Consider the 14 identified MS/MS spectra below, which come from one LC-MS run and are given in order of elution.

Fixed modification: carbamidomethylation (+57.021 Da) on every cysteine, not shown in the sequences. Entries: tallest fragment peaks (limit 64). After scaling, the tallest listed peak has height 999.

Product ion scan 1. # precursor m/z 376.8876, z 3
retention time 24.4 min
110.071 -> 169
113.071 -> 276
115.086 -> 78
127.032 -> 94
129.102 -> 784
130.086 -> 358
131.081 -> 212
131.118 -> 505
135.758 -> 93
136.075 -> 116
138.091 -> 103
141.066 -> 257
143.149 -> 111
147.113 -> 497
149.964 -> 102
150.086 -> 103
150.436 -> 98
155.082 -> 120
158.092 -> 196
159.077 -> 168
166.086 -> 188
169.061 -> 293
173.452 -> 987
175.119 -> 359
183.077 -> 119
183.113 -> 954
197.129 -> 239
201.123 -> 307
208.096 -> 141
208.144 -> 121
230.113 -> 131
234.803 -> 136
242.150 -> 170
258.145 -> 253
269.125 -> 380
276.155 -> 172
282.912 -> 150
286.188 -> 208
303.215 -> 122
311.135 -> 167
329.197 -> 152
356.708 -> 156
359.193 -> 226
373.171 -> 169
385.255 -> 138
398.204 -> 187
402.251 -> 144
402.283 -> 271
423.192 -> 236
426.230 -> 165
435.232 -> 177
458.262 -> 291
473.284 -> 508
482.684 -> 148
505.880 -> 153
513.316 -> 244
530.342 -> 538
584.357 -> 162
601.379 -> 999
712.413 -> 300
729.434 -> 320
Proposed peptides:
- LQGTQAQVRK, 99%
Modifications: none
Mass error: -0.1 ppm
Cleavages seen: 7 of 9
Source protein: OmpA family protein (pdsO, D5REW7)
Order not shown by the fragments: L1-Q2, G3-T4
Interpreted peaks:
147.113,y1 +K
303.215,y2 +R
402.283,y3 +V
530.342,y4 +Q
601.379,y5 +A
729.434,y6 +Q
242.150,b2 +LQ
129.102,y1-H2O
130.086,y1-NH3
286.188,y2-NH3
385.255,y3-NH3
513.316,y4-NH3
584.357,y5-NH3
712.413,y6-NH3
356.708,y6-NH3^2

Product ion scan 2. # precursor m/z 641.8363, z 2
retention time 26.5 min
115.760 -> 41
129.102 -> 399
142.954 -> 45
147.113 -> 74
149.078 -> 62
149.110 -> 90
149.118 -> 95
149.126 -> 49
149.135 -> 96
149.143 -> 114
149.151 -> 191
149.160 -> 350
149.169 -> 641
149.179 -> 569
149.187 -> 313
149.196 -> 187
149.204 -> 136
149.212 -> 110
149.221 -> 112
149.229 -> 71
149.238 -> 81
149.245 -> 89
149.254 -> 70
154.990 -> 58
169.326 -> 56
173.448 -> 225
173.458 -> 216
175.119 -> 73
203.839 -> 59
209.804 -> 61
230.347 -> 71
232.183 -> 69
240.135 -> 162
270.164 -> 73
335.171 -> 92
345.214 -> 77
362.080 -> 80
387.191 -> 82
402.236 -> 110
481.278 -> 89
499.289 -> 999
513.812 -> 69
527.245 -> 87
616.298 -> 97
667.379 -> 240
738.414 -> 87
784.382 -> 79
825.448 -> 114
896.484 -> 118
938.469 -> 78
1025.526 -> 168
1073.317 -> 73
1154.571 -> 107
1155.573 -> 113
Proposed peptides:
- KEEASAPAPGPTK, 99%
Modifications: none
Mass error: +1.2 ppm
Cleavages seen: 10 of 12
Source protein: Large-conductance mechanosensitive channel (mscL, Q8RFE0)
Order not shown by the fragments: P7-A8, P11-T12
Interpreted peaks:
147.113,y1 +K
345.214,y3 +PT
402.236,y4 +G
499.289,y5 +P
667.379,y7 +PA
738.414,y8 +A
825.448,y9 +S
896.484,y10 +A
1025.526,y11 +E
1154.571,y12 +E
387.191,b3 +KEE
616.298,b6 +ASA
784.382,b8 +PA
938.469,b10 +PG
129.102,y1-H2O
481.278,y5-H2O
240.135,b2-H2O
527.245,b5-H2O
1155.573,y12 13C

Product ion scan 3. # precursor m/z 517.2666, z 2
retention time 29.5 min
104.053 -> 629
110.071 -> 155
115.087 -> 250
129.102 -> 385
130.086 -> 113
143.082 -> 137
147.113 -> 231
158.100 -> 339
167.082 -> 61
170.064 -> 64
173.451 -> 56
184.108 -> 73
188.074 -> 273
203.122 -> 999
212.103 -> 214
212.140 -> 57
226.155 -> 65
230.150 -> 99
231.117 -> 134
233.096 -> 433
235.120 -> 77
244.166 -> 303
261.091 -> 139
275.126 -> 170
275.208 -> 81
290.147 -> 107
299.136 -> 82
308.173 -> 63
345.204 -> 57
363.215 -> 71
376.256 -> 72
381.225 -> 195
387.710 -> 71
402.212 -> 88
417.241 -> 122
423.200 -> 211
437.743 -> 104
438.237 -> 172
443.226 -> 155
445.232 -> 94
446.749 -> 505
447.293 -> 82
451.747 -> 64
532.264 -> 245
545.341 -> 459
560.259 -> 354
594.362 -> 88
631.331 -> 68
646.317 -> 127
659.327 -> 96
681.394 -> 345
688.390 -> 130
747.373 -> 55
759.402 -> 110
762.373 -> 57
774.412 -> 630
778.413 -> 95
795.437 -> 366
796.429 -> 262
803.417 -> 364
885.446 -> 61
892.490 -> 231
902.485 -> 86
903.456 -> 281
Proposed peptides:
- MVDGLHHPK, 99%
Modifications: none
Mass error: +1.1 ppm
Cleavages seen: 6 of 8
Source protein: arginase (cad, D5RE99)
Order not shown by the fragments: G4-H6
Interpreted peaks:
147.113,y1 +K
244.166,y2 +P
381.225,y3 +H
688.390,y6 +GLH
803.417,y7 +D
402.212,y7^2
902.485,y8 +V
451.747,y8^2
231.117,b2 +MV
129.102,y1-H2O
130.086,y1-NH3
226.155,y2-H2O
363.215,y3-H2O
203.122,a2
308.173,internal-GLH
423.200,internal-DGLH
445.232,internal-GLHH
104.053,imm(M)
110.071,imm(H)
Likely co-fragmented peptide: AAPNSFATKK (2+), giving b2 143.082, y2 275.208, y3 376.256, y4 447.293, y5 594.362, y6 681.394, y7 795.437, y8 892.490

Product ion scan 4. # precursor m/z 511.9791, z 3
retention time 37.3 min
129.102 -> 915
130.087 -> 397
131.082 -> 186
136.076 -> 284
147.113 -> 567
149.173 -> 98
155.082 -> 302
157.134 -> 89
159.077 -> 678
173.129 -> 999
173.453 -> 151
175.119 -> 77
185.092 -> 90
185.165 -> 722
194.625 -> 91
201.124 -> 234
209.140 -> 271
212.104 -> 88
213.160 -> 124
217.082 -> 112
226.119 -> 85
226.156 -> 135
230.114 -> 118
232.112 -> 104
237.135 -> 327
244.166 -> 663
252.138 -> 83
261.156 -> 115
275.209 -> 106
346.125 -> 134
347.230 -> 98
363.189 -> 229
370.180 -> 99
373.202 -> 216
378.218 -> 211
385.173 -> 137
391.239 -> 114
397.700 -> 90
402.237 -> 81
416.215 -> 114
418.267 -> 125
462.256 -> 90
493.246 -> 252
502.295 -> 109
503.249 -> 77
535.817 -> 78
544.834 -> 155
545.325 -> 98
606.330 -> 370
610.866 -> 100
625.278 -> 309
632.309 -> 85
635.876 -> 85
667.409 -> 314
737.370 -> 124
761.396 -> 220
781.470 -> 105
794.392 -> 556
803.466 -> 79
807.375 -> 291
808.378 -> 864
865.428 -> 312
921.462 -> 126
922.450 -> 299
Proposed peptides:
- SIIGRKPNHIATVK, 90%
Modifications: none
Mass error: +0.2 ppm
Cleavages seen: 6 of 13
Source protein: Large ribosomal subunit protein uL30 (rpmD, Q8RIH4)
Order not shown by the fragments: S1-I2, G4-H9, T12-V13
Interpreted peaks:
147.113,y1 +K
347.230,y3 +TV
418.267,y4 +A
610.866,y11^2
667.409,y12^2 +I
201.124,b2 +SI
502.295,b9^2
129.102,y1-H2O
130.087,y1-NH3
635.876,b12-H2O^2
173.129,a2

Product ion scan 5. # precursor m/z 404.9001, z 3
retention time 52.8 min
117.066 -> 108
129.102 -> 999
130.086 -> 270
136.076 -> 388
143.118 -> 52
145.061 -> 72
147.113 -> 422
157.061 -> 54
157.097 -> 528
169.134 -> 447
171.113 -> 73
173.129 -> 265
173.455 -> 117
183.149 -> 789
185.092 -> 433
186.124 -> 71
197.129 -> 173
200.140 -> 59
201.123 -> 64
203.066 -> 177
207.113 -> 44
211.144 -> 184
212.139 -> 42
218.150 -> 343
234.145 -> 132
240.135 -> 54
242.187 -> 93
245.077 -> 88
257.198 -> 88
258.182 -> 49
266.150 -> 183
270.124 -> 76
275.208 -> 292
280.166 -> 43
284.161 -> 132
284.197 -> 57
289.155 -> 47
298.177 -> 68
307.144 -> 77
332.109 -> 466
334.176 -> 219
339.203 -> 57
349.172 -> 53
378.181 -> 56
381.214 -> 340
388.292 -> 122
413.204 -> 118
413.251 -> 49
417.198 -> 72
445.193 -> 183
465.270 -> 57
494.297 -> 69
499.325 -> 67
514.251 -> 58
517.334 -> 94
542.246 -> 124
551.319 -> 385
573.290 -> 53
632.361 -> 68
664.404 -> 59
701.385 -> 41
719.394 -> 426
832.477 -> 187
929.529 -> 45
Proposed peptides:
- SPVPISDEIKK, 99%
Modifications: none
Mass error: +1.9 ppm
Cleavages seen: 9 of 10
Source protein: HMGL-like protein (oadA, D5RB19)
Order not shown by the fragments: S1-P2
Interpreted peaks:
147.113,y1 +K
275.208,y2 +K
388.292,y3 +I
517.334,y4 +E
632.361,y5 +D
719.394,y6 +S
832.477,y7 +I
929.529,y8 +P
465.270,y8^2
185.092,b2 +SP
284.161,b3 +V
381.214,b4 +P
494.297,b5 +I
129.102,y1-H2O
130.086,y1-NH3
257.198,y2-H2O
258.182,y2-NH3
499.325,y4-H2O
701.385,y6-H2O
266.150,b3-H2O
157.097,a2
280.166,internal-PIS-H2O
298.177,internal-PIS
332.109,internal-SDE
413.204,internal-PISD
445.193,internal-ISDE
542.246,internal-PISDE

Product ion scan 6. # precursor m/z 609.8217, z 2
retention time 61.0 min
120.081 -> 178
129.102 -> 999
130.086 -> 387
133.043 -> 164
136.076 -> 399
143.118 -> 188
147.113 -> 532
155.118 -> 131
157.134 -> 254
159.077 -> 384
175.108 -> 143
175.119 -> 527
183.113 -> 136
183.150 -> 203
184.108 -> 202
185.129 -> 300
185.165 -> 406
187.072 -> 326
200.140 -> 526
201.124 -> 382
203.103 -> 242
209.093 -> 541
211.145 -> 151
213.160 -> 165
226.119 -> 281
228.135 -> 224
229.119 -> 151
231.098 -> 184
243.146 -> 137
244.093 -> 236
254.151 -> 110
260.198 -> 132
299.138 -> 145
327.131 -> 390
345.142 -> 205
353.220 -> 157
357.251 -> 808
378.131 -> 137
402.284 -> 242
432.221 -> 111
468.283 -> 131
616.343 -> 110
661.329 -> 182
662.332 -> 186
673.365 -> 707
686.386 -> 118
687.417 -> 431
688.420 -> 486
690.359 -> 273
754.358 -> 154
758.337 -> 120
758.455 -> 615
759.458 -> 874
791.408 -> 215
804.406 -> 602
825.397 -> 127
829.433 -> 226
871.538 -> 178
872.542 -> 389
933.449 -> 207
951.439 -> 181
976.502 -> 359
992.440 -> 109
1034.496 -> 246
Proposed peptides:
- NKFDDIEPIK, 99%
Modifications: none
Mass error: -0.3 ppm
Cleavages seen: 5 of 9
Source protein: Uncharacterized protein (HMPREF0397_0948, D5RCL3)
Order not shown by the fragments: N1-K2, D4-E7
Interpreted peaks:
147.113,y1 +K
260.198,y2 +I
357.251,y3 +P
829.433,y7
976.502,y8 +F
243.146,b2 +NK
129.102,y1-H2O
130.086,y1-NH3
468.283,y4-H2O
226.119,b2-NH3
120.081,imm(F)

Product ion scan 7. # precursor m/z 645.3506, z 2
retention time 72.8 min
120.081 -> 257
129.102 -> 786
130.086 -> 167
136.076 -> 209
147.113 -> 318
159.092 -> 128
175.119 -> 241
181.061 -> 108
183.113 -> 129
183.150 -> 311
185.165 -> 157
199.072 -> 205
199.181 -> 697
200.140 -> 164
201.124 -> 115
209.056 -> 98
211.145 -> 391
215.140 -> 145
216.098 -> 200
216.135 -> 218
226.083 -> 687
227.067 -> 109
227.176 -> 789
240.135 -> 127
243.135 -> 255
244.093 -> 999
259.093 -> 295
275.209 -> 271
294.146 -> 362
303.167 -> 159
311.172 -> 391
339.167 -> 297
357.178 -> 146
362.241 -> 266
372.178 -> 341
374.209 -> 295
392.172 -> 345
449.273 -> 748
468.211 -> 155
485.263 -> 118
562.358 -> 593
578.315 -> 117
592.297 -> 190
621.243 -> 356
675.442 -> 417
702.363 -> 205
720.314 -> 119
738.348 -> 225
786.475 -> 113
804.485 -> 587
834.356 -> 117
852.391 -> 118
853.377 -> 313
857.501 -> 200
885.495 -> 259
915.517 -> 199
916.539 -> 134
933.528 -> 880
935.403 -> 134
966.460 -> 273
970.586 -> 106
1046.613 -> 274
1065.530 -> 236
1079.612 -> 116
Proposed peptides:
- ENIEEIISSKK, 99%
Modifications: none
Mass error: -0.6 ppm
Cleavages seen: 9 of 10
Source protein: Polysaccharide deacetylase (HMPREF0397_1955, D5RFH0)
Order not shown by the fragments: E1-N2
Interpreted peaks:
147.113,y1 +K
275.209,y2 +K
362.241,y3 +S
449.273,y4 +S
562.358,y5 +I
675.442,y6 +I
804.485,y7 +E
933.528,y8 +E
1046.613,y9 +I
244.093,b2 +EN
357.178,b3 +I
129.102,y1-H2O
130.086,y1-NH3
786.475,y7-H2O
915.517,y8-H2O
226.083,b2-H2O
227.067,b2-NH3
339.167,b3-H2O
468.211,b4-H2O
216.098,a2
183.113,internal-IS-H2O
199.181,internal-II-CO
201.124,internal-IS
215.140,internal-IE-CO
216.135,internal-SK
227.176,internal-II
243.135,internal-IE
259.093,internal-EE
303.167,internal-SSK
372.178,internal-IEE
485.263,internal-IEEI

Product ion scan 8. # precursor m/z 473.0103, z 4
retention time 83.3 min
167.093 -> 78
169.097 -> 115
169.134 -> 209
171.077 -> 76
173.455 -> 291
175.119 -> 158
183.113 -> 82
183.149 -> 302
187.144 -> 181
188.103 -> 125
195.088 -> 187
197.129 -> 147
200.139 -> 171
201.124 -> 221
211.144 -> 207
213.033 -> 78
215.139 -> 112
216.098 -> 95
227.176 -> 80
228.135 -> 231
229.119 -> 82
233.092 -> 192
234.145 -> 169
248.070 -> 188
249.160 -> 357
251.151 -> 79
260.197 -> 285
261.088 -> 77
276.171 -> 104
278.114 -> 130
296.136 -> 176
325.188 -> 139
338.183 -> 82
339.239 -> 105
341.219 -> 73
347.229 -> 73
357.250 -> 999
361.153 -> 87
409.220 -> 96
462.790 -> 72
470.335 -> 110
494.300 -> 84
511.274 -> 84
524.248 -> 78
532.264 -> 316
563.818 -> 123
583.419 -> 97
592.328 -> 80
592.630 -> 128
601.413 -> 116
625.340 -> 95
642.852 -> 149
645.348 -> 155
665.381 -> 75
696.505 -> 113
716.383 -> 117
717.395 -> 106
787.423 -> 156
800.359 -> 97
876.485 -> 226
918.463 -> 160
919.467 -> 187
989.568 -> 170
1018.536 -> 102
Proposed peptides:
- IYNTLTGHLDEFKPLK, 90%
Modifications: none
Mass error: +1.4 ppm
Cleavages seen: 7 of 15
Source protein: Cysteine--tRNA ligase (cysS, Q8RIK9)
Order not shown by the fragments: I1-L5, D10-K13, L15-K16
Interpreted peaks:
260.197,y2 +LK
357.250,y3 +P
876.485,y7
989.568,y8 +L
563.818,y9^2 +H
592.328,y10^2 +G
642.852,y11^2 +T
339.239,y3-H2O
249.160,a2
296.136,internal-TGH
409.220,internal-LTGH
Likely co-fragmented peptide: APVQVMAALGHYR (3+), giving b2 169.097, y1 175.119, y2 338.183, y4 532.264, y5 645.348, y6 716.383, y7 787.423, y8 918.463

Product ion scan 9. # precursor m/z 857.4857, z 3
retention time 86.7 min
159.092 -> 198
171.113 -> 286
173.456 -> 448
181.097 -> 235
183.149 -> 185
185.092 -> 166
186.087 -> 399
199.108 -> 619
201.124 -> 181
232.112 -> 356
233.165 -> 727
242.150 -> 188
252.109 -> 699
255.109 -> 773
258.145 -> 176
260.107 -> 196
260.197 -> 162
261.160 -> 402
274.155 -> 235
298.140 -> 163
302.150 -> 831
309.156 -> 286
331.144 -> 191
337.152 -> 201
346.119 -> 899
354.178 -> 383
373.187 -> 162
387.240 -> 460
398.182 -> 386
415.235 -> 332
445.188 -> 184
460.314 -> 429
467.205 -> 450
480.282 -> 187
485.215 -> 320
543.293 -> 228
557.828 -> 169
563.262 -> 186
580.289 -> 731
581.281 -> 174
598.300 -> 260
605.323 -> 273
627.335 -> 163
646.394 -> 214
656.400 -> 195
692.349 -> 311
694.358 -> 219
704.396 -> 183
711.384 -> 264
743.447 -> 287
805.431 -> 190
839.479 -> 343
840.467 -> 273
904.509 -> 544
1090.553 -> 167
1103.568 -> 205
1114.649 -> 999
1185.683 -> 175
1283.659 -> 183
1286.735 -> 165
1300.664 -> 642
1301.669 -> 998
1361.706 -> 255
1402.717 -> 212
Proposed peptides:
- VSPTPTVTVVTTTTAPITVVTDNKK, 90%
Modifications: none
Mass error: +5.4 ppm
Cleavages seen: 6 of 24
Source protein: L,D-transpeptidase catalytic domain protein (HMPREF0397_0575, D5RBJ0)
Order not shown by the fragments: V1-T13, P16-I17, T18-V19, T21-K25
Interpreted peaks:
605.323,y5
704.396,y6 +V
904.509,y8 +TV
1114.649,y10 +PI
557.828,y10^2
1185.683,y11 +A
1286.735,y12 +T

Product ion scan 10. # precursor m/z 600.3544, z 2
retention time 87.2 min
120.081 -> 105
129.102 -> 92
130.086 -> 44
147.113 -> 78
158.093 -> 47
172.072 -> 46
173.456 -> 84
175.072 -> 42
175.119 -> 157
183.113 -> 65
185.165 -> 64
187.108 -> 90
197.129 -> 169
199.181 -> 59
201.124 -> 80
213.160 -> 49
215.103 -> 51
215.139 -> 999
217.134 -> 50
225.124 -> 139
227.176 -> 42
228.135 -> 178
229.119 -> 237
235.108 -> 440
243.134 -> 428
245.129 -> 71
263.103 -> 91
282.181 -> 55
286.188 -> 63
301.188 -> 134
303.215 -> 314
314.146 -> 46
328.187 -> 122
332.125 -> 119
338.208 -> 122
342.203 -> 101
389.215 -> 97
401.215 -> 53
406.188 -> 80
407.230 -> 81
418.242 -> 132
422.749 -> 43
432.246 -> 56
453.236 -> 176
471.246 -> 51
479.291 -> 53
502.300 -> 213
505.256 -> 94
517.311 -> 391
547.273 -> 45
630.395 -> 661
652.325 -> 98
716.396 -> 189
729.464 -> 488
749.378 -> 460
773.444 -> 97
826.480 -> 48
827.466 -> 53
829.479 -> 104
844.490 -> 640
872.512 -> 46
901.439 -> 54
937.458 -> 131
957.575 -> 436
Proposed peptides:
- ELLDVLVDRK, 99%
Modifications: none
Mass error: +1.8 ppm
Cleavages seen: 8 of 9
Source protein: Tyrosine--tRNA ligase (tyrS, Q8RH57)
Order not shown by the fragments: E1-L2
Interpreted peaks:
147.113,y1 +K
303.215,y2 +R
418.242,y3 +D
517.311,y4 +V
630.395,y5 +L
729.464,y6 +V
844.490,y7 +D
422.749,y7^2
957.575,y8 +L
479.291,y8^2
243.134,b2 +EL
471.246,b4 +LD
129.102,y1-H2O
130.086,y1-NH3
286.188,y2-NH3
401.215,y3-NH3
826.480,y7-H2O
827.466,y7-NH3
225.124,b2-H2O
338.208,b3-H2O
453.236,b4-H2O
215.139,a2
185.165,internal-VL-CO
187.108,internal-DV-CO
199.181,internal-LL-CO
201.124,internal-LD-CO
213.160,internal-VL
215.103,internal-DV
227.176,internal-LL
229.119,internal-LD
328.187,internal-LDV
342.203,internal-LLD
Likely co-fragmented peptide: NAQLLIDIGDK (2+), giving b3 314.146, y4 432.246, y5 547.273, y7 773.444

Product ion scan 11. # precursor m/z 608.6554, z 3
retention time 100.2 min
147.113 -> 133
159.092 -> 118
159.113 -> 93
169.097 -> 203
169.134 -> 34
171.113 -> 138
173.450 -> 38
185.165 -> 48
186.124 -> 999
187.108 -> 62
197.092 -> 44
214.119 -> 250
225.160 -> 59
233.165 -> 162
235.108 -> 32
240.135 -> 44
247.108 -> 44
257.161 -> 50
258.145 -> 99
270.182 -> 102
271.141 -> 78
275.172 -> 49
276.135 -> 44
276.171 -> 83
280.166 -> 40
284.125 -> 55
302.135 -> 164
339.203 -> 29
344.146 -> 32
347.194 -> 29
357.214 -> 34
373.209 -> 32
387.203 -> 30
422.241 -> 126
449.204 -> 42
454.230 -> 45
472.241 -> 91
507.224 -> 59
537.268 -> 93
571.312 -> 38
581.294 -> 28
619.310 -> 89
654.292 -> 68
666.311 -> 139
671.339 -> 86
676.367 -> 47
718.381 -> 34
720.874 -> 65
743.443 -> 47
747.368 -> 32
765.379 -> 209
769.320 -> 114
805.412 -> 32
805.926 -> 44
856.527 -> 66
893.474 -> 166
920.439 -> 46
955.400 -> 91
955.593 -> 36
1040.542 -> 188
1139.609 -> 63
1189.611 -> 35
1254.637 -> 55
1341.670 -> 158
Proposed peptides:
- NVGLVSDVFKVEDFQK, 99%
Modifications: none
Mass error: -1.2 ppm
Cleavages seen: 14 of 15
Source protein: Amidophosphoribosyltransferase (purF, D5RA29)
Order not shown by the fragments: N1-V2
Interpreted peaks:
147.113,y1 +K
275.172,y2 +Q
422.241,y3 +F
537.268,y4 +D
666.311,y5 +E
765.379,y6 +V
893.474,y7 +K
1040.542,y8 +F
1139.609,y9 +V
1254.637,y10 +D
1341.670,y11 +S
671.339,y11^2
720.874,y12^2 +V
805.926,y14^2 +GL
214.119,b2 +NV
271.141,b3 +G
257.161,y2-H2O
258.145,y2-NH3
747.368,y6-H2O
619.310,y10-NH3^2
197.092,b2-NH3
571.312,b11-NH3^2
186.124,a2
159.113,internal-VS-CO
169.097,internal-VS-H2O
171.113,internal-GL
187.108,internal-VS
270.182,internal-VGL
276.135,internal-FQ
276.171,internal-FK
284.125,internal-VSD-H2O
302.135,internal-VSD
339.203,internal-KVE-H2O
344.146,internal-VED
357.214,internal-KVE
449.204,internal-SDVF
472.241,internal-KVED

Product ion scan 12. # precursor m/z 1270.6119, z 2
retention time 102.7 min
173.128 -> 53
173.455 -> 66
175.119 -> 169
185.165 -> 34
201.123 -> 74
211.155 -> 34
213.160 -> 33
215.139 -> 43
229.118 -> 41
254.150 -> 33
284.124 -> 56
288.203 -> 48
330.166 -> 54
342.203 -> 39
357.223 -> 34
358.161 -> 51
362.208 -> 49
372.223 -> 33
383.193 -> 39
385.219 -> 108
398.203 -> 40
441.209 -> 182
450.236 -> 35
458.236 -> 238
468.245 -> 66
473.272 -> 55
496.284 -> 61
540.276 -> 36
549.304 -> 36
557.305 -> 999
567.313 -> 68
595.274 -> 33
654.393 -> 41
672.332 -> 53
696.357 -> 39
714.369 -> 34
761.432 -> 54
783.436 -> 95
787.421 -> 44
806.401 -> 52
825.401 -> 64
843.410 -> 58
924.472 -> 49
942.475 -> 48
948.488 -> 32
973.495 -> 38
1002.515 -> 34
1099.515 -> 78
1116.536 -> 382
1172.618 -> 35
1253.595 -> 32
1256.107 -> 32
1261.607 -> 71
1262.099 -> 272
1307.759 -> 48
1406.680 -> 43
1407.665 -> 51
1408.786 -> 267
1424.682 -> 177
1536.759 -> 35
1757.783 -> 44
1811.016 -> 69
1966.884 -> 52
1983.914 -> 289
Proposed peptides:
- RVEGVIESMDQNFSYLDVPGER, 90%
Modifications: none
Mass error: +3.1 ppm
Cleavages seen: 9 of 21
Source protein: 4-hydroxy-3-methylbut-2-enyl diphosphate reductase (ispH, Q8RI52)
Order not shown by the fragments: R1-E3, G4-I6, S8-D10, Q11-S14, Y15-L16, P19-E21
Interpreted peaks:
175.119,y1 +R
458.236,y4 +PGE
557.305,y5 +V
672.332,y6 +D
948.488,y8 +YL
1424.682,y12
1757.783,y15 +SMD
385.219,b3 +RVE
654.393,b6 +GVI
783.436,b7 +E
1116.536,b10 +SMD
1983.914,b17
441.209,y4-NH3
540.276,y5-NH3
1406.680,y12-H2O
1407.665,y12-NH3
1099.515,b10-NH3
1966.884,b17-NH3
357.223,a3
1261.607,p-H2O^2
1262.099,p-NH3^2
185.165,internal-VI-CO
201.123,internal-VE-CO
213.160,internal-VI
229.118,internal-VE
254.150,internal-VPG
284.124,internal-PGE
330.166,internal-IES
342.203,internal-VIE
383.193,internal-VPGE

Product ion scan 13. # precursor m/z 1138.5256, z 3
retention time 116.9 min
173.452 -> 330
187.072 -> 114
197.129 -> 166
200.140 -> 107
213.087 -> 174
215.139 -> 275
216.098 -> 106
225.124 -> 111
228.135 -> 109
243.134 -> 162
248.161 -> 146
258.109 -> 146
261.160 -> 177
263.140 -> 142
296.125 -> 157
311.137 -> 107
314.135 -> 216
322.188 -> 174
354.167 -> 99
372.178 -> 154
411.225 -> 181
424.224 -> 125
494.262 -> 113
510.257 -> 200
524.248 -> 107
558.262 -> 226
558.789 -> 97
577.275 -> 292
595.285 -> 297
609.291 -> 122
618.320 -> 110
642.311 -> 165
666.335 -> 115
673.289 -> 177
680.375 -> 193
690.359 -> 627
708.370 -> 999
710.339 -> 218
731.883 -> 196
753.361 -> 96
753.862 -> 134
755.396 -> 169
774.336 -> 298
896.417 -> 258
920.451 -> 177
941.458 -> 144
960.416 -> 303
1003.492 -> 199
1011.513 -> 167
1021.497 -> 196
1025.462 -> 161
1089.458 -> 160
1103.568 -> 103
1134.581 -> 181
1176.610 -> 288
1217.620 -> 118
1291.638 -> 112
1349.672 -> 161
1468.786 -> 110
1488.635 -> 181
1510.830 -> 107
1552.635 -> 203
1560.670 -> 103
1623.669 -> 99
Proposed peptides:
- ALHGDTIPDTLTNLADAAAGENYEWTDM[+15.9949]YTK, 99%
Modifications: oxidation on M28
Mass error: +4.2 ppm
Cleavages seen: 18 of 30
Source protein: Rubredoxin (rbr, D5RD91)
Order not shown by the fragments: A1-H3, G4-T6, P8-D9, A15-A18, G20-Y23, T30-K31
Interpreted peaks:
248.161,y2 +TK
411.225,y3 +Y
558.262,y4 +M[+15.9949]
673.289,y5 +D
774.336,y6 +T
960.416,y7 +W
1089.458,y8 +E
1552.635,y12
1623.669,y13 +A
322.188,b3 +ALH
595.285,b6 +GDT
708.370,b7 +I
920.451,b9 +PD
1021.497,b10 +T
1134.581,b11 +L
618.320,b12^2 +T
1349.672,b13 +N
731.883,b14^2 +L
494.262,y4-CH4SO
609.291,y5-CH4SO
710.339,y6-CH4SO
896.417,y7-CH4SO
1025.462,y8-CH4SO
1488.635,y12-CH4SO
577.275,b6-H2O
690.359,b7-H2O
1003.492,b10-H2O
558.789,b11-H2O^2
1217.620,b12-H2O
666.335,b13-H2O^2
680.375,a7
187.072,internal-AD
197.129,internal-TI-H2O
200.140,internal-NL-CO
213.087,internal-PD
215.139,internal-TI
216.098,internal-TN
228.135,internal-NL
258.109,internal-ADA
296.125,internal-PDT-H2O
314.135,internal-PDT
642.311,internal-PDTLTN

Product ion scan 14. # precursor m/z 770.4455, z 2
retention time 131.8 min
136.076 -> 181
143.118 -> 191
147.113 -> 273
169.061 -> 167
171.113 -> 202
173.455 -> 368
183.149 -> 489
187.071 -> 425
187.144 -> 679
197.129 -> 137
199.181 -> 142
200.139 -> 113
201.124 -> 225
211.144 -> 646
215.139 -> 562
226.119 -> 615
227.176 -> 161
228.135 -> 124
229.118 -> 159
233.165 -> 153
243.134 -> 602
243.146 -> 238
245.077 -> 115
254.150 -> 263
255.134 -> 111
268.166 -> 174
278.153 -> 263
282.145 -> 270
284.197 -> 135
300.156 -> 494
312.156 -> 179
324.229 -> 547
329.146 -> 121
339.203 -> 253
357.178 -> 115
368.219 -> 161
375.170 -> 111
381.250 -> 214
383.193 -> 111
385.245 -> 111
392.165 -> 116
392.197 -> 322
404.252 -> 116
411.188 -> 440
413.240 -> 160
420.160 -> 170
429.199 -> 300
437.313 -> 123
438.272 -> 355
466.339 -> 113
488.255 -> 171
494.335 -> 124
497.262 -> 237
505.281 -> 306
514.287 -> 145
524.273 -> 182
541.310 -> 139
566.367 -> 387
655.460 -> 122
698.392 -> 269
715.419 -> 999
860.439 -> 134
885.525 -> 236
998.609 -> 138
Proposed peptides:
- EGLELLGIPILNKM, 99%
Modifications: none
Mass error: +1.5 ppm
Cleavages seen: 9 of 13
Source protein: Arginine--tRNA ligase (argS, Q8RG14)
Order not shown by the fragments: E1-G2, G7-I8, P9-I10, K13-M14
Interpreted peaks:
278.153,y2 +KM
392.197,y3 +N
505.281,y4 +L
715.419,y6 +PI
885.525,y8 +GI
998.609,y9 +L
187.071,b2 +EG
300.156,b3 +L
429.199,b4 +E
375.170,y3-NH3
488.255,y4-NH3
698.392,y6-NH3
169.061,b2-H2O
282.145,b3-H2O
411.188,b4-H2O
524.273,b5-H2O
268.166,internal-GIP
284.197,internal-LLG
324.229,internal-IPI
381.250,internal-LGIP
413.240,internal-GLEL
437.313,internal-IPIL
438.272,internal-PILN
566.367,internal-PILNK

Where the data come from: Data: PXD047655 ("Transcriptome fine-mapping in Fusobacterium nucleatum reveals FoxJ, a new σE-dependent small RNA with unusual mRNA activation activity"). Taxon: Fusobacterium nucleatum subsp. nucleatum ATCC 23726. The proteins underwent trypsin digestion. Acquisition: HCD on Orbitrap Fusion.